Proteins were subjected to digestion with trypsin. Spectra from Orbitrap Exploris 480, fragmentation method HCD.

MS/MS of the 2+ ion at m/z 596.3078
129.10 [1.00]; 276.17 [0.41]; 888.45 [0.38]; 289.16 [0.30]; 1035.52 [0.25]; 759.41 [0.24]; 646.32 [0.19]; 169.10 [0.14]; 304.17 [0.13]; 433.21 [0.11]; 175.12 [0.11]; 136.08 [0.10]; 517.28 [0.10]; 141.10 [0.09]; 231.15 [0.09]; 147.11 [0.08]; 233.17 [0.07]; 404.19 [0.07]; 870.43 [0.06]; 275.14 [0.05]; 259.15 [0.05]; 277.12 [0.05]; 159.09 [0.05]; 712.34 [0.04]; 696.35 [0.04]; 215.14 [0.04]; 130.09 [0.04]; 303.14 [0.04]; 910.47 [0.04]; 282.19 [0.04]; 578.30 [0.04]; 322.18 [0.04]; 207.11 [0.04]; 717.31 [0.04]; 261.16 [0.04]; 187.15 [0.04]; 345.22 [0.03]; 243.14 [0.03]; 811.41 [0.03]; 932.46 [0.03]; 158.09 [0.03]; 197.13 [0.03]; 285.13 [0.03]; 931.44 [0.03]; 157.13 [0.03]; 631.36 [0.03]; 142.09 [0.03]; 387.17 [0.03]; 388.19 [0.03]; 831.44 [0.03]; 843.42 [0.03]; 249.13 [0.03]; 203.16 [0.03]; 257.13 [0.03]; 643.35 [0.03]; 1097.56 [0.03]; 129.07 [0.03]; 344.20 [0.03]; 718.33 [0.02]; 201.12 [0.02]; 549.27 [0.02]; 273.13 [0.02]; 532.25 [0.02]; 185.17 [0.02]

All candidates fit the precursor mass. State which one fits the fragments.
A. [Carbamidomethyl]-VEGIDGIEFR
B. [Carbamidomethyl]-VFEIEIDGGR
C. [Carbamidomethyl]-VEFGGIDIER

B.

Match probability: 85%
Peak assignments: 129.10 a1, 158.09 y1-NH3, 175.12 y1, 215.14 int. EI-CO, 243.14 int. EI, 249.13 int. FE-CO, 276.17 a2, 277.12 int. FE, 289.16 y3, 304.17 b2, 387.17 y4-NH3, 404.19 y4, 433.21 b3, 517.28 y5, 646.32 y6, 759.41 y7, 870.43 y8-H2O, 888.45 y8, 1035.52 y9